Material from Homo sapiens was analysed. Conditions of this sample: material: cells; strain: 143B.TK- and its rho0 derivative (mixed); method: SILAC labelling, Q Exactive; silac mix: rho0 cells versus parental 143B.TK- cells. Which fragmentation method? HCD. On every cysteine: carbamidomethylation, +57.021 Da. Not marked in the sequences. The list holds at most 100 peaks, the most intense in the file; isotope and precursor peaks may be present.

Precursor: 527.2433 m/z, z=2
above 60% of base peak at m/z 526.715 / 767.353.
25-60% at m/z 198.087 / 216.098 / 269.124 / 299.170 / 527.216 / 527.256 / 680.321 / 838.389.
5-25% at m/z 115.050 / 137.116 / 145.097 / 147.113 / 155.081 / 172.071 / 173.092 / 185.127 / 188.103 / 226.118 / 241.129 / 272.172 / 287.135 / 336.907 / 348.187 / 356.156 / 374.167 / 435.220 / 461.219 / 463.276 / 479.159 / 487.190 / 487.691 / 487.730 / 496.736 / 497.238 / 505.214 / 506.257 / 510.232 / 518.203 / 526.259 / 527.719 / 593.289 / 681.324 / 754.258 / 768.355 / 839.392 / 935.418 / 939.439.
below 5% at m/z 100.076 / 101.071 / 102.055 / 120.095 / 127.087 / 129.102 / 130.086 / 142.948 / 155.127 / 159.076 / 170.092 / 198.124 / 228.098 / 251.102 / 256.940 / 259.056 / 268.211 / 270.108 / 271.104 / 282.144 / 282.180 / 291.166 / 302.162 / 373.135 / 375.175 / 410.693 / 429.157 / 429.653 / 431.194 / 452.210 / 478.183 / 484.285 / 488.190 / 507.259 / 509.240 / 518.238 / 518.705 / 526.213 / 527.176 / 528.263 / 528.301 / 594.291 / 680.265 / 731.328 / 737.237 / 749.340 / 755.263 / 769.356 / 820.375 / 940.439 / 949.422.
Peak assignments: 115.050 = b_1; 129.102 = y_1-H2O; 130.086 = y_1-NH3; 145.097 = int. TA-CO; 147.113 = y_1; 155.081 = int. TA-H2O; 159.076 = int. AS; 173.092 = int. TA; 188.103 = a_2; 198.087 = b_2-H2O; 216.098 = b_2; 269.124 = b_3-H2O; 287.135 = b_3; 291.166 = y_3; 348.187 = y_4; 356.156 = b_4-H2O; 374.167 = b_4; 375.175 = y_9-H2O^2; 410.693 = y_10-H2O^2; 435.220 = y_5; 461.219 = y_11-H2O^2; 506.257 = y_6; 507.259 = y_6 isotope; 518.238 = precursor-H2O^2; 593.289 = y_7; 594.291 = y_7 isotope; 680.321 = y_8; 681.324 = y_8 isotope; 749.340 = y_9-H2O; 767.353 = y_9; 768.355 = y_9 isotope; 769.356 = y_9 2nd isotope; 820.375 = y_10-H2O; 838.389 = y_10; 839.392 = y_10 isotope; 939.439 = y_11; 940.439 = y_11 isotope
Hits:
#1 [+43.0058]-ATASSSASGGSK (almost certain)
Modifications: carbamylation on the N-terminus | Molecular formula: C39H68N14O20 | Theoretical neutral mass: 1052.4734 Da | Intensity explained: 46% | From protein: ATP-dependent RNA helicase SUPV3L1, mitochondrial (SUPV3L1, Q8IYB8) | Protein's organism: Homo sapiens | Residues the ladder does not order: G10-S11